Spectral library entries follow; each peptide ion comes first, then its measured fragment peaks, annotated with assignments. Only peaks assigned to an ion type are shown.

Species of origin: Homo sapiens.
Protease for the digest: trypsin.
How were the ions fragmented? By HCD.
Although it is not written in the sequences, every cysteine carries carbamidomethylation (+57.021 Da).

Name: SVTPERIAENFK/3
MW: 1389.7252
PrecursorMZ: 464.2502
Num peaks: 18
120.08 27 imm(F)
129.10 26 y1-H2O+
130.09 14 y1-NH3+
147.11 20 y1+
159.11 100 a2+
187.11 24 b2+
288.16 3 b3+
294.18 7 y2+
368.53 6 y9+++
408.22 5 y3+
439.25 3 y7++
458.24 6 precursor-H2O+++
503.77 5 y8++
543.78 7 y9-NH3++
552.30 45 y9++
593.81 3 y10-H2O++
594.31 6 y10-NH3++
602.82 61 y10++
Reliability: high, 99%

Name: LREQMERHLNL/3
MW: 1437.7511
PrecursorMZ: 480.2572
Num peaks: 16
101.07 7 imm(Q)
102.06 7 imm(E)
110.07 35 imm(H)
132.10 15 y1+
228.13 8 y2-H2O+
229.12 20 y2-NH3+
246.14 11 y2+
442.56 13 y10+++
472.24 40 b7++
474.58 10 precursor-NH3+++
532.26 12 b8-NH3++
540.77 88 b8++
597.31 30 b9++
654.33 36 b10++
654.83 100 y10-NH3++
663.34 11 y10++
Reliability: high, 99%

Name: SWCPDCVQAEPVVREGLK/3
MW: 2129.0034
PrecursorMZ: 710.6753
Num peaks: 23
101.07 10 imm(Q)
102.06 10 imm(E)
129.10 24 y1-H2O+
130.09 10 y1-NH3+
133.04 64 imm(C(cam))
147.11 20 y1+
159.11 14 y3++
246.12 70 a2+
274.12 74 b2+
373.12 24 internal-CPD
434.15 16 b3+
449.28 17 y8++
472.19 12 internal-PDCV
602.37 10 y5+
619.64 16 y16+++
742.90 20 y13++
848.94 100 y15++
897.55 65 y8+
920.44 11 y16-NH3++
928.95 47 y16++
1026.59 14 y9+
1097.63 24 y10+
1225.69 22 y11+
Reliability: high, 99%